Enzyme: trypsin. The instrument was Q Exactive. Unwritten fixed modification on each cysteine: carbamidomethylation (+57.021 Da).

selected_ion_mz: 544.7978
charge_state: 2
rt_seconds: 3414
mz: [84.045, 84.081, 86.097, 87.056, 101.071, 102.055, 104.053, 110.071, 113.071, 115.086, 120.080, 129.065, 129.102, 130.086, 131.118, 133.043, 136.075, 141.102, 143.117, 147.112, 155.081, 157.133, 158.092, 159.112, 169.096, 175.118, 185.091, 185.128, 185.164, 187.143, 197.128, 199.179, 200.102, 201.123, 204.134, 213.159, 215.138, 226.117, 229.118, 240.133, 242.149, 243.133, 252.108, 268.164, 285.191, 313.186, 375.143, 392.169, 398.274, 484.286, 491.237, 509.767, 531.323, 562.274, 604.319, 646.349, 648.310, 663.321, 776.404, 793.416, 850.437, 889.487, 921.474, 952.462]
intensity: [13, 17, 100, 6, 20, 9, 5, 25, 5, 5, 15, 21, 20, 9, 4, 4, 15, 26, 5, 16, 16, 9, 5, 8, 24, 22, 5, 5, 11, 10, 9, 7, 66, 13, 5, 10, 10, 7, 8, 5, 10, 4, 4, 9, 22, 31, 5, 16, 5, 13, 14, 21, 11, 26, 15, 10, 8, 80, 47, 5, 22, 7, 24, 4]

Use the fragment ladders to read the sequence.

The neutral mass of the precursor (m/z 544.7978, 2+) is 1087.581 Da.

Reading from the C-terminal end, the y series starts at water plus a proton (19.018):
y1 175.118: +156.100 = R
y3 392.169: +217.051 = a gap (could be C(+57.02) + G, in either order)
y4 491.237: +99.068 = V
y5 562.274: +71.037 = A
y6 663.321: +101.047 = T
y7 776.404: +113.083 = L/I
y8 889.487: +113.083 = L/I
Taking the last y ion from MH+ leaves 199.10 = a gap (could be A + Q, in either order)

Beginning at a proton (1.007), read the b ions from the N-terminus:
b 129.065: +128.058 = a gap (could be Q, or A + G, in either order)
b 200.102: +71.037 = A
b 313.186: +113.084 = L/I

From these steps alone: [gap 128.058]ALLTAV[gap 217.051]R. Leu and Ile weigh the same, so both are written L.

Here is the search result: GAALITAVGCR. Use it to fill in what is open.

GA accounts for the 128.058 gap (calc. 128.059).
GC(cam) accounts for the 217.051 gap (calc. 217.052).
Its calculated mass is 1087.581 Da, and the precursor gives 1087.581.

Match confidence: firm, 99%
Identified fragments: 86.097 imm. L/I | 101.071 a(2) | 129.065 b(2) | 133.043 imm. C(cam) | 157.133 int. AL-CO | 158.092 y(1)-NH3 | 175.118 y(1) | 185.128 int. AL | 187.143 int. IT-CO | 197.128 int. IT-H2O | 200.102 b(3) | 215.138 int. IT | 285.191 a(4) | 313.186 b(4) | 375.143 y(3)-NH3 | 392.169 y(3) | 491.237 y(4) | 562.274 y(5) | 663.321 y(6) | 776.404 y(7) | 889.487 y(8)
Likely also present: APAGFDSVVAR/2 at m/z 545.29, with 169.096 b(2) | 240.133 b(3) | 531.323 y(5) | 646.349 y(6) | 793.416 y(7) | 850.437 y(8) | 921.474 y(9)